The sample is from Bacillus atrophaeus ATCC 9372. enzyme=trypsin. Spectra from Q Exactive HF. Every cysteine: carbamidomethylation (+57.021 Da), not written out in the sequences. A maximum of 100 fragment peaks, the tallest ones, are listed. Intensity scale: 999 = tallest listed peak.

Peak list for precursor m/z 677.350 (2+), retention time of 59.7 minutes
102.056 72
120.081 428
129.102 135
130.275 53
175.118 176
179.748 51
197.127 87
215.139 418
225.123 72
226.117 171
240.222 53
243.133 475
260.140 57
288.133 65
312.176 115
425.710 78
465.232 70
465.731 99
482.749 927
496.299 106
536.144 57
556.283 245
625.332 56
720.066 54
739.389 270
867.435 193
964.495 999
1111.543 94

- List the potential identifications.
  ELFPQNEALHR, 0.99

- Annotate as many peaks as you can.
  175.118  y1 +R
312.176  y2 +H
496.299  y4 +AL
625.332  y5 +E
739.389  y6 +N
867.435  y7 +Q
964.495  y8 +P
482.749  y8^2
1111.543  y9 +F
556.283  y9^2
243.133  b2 +EL
425.710  y7-17^2
225.123  b2-18
102.056  a1
215.139  a2
226.117  int(PQ)
120.081  imm F